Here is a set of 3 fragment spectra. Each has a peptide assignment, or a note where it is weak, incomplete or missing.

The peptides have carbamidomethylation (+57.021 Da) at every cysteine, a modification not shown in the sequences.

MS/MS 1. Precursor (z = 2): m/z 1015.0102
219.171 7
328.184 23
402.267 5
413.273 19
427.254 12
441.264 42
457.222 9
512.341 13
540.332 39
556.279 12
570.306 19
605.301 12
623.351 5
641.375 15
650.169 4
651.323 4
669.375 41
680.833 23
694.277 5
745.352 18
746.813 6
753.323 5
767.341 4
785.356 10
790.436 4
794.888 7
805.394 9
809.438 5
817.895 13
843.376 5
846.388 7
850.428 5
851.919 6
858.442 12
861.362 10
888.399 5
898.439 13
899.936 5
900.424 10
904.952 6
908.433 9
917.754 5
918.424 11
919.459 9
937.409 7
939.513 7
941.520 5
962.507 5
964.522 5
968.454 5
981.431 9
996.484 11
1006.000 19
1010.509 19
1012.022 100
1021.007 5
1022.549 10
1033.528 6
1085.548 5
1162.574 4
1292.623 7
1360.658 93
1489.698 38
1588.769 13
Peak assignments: 328.184 (b3), 413.273 (a4), 427.254 (int(VDIV)), 441.264 (b4), 457.222 (int(DIVE)), 512.341 (a5), 540.332 (b5), 605.301 (y5), 641.375 (a6), 669.375 (b6), 680.833 (y11(2+)), 745.352 (y12(2+)), 794.888 (y13(2+)), 899.936 (y15-18(2+)), 900.424 (y15-17(2+)), 919.459 (b16-17(2+)), 1006.000 (precursor-18(2+)), 1033.528 (y8), 1162.574 (y9), 1360.658 (y11), 1489.698 (y12), 1588.769 (y13)
Best match: LVDIVEPTEK[Succinyl]TVDALMR
Match probability: 0.75
Alternative assignments: other, 0.25

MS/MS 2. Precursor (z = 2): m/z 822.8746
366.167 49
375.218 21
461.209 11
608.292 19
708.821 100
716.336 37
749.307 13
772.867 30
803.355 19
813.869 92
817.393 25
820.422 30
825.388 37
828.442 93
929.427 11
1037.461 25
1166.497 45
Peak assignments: 366.167 (b3), 375.218 (y2), 608.292 (b5), 708.821 (y11(2+)), 716.336 (y5), 813.869 (precursor-18(2+)), 817.393 (y6), 929.427 (b8), 1037.461 (y8), 1166.497 (y9)
Best match: EVHIEGYTPEDK[Succinyl]K
Match probability: 0.60
Alternative assignments: EVHIEGYTPEDKK[Succinyl], 0.30
Same sequence; the site is what is uncertain.

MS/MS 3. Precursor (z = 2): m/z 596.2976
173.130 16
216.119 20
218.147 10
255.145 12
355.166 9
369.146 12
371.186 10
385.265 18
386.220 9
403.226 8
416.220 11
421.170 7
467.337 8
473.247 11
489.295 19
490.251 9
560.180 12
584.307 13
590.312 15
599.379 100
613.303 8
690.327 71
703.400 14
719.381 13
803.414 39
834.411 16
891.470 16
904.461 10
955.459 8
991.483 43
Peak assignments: 173.130 (a2), 371.186 (b4-18), 403.226 (y2), 490.251 (y3), 690.327 (y5), 803.414 (y6), 904.461 (y7), 991.483 (y8)
Best match: SISTIAESK[Succinyl]R
Match probability: 0.90
Mass error: -28.2 ppm; Backbone bonds with an ion: 6 of 9

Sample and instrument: The peptides result from digestion with trypsin.